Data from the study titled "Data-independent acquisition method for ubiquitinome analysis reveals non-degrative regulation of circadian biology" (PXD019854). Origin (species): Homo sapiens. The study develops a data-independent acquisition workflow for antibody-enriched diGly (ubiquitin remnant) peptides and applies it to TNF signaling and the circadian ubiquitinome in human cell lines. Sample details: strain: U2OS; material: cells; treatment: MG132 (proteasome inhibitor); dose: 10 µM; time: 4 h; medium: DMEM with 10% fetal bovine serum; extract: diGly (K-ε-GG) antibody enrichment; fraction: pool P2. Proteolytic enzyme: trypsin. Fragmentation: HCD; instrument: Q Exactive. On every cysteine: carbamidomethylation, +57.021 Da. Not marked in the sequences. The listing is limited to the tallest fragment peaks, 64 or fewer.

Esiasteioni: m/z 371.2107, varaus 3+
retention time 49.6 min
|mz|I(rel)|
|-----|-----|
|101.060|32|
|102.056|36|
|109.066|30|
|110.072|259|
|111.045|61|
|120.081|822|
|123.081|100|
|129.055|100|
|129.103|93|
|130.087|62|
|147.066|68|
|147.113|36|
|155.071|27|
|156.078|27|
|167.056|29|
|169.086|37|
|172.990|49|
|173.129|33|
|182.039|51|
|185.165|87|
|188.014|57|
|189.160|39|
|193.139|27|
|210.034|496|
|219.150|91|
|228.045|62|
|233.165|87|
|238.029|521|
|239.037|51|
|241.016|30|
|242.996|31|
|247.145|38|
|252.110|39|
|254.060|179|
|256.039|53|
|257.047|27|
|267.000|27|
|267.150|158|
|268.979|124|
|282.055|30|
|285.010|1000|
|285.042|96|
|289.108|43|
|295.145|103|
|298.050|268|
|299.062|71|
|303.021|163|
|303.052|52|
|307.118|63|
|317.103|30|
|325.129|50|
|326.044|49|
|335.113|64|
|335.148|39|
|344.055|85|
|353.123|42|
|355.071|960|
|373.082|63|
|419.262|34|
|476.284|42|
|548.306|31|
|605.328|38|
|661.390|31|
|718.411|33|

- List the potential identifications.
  {"FFVLESK[+114.0429]K": "95%"}

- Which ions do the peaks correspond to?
  102.056: immonium E; 120.081: immonium F; 129.103: y1-H2O; 130.087: y1-NH3; 147.113: y1; 267.150: a2; 295.145: b2; 476.284: y3; 605.328: y4; 718.411: y5